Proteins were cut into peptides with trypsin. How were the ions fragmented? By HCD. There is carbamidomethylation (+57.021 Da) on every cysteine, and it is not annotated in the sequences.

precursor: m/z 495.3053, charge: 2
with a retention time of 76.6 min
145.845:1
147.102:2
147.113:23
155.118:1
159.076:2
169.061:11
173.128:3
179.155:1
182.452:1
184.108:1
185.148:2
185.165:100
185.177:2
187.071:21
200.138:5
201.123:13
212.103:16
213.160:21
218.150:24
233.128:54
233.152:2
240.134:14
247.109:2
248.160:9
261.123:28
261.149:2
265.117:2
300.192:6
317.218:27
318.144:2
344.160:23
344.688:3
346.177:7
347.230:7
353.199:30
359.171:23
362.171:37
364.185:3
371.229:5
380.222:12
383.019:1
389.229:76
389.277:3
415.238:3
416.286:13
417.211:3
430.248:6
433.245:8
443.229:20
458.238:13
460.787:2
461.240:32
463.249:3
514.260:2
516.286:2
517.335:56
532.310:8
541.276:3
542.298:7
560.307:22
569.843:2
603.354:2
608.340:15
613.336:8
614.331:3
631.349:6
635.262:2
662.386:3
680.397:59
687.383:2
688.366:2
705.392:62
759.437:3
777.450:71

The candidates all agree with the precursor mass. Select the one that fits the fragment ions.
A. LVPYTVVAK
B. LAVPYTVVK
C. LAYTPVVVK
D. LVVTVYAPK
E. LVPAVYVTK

A fits best.

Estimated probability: 0.99
Labelled peaks:
147.113	y1
218.150	y2
317.218	y3
416.286	y4
517.335	y5
680.397	y6
777.450	y7
389.229	y7++
213.160	b2
200.138	y2-H2O
201.123	y2-NH3
300.192	y3-NH3
662.386	y6-H2O
759.437	y7-H2O
380.222	y7-H2O++
430.248	y8-NH3++
185.165	a2
233.128	PY-CO internal
247.109	YT-H2O internal
261.123	PY internal
265.117	YT internal
344.160	PYT-H2O internal
346.177	YTV-H2O internal
362.171	PYT internal
364.185	YTV internal
371.229	TVVA internal
461.240	VPYT internal
560.307	PYTVV internal
631.349	PYTVVA internal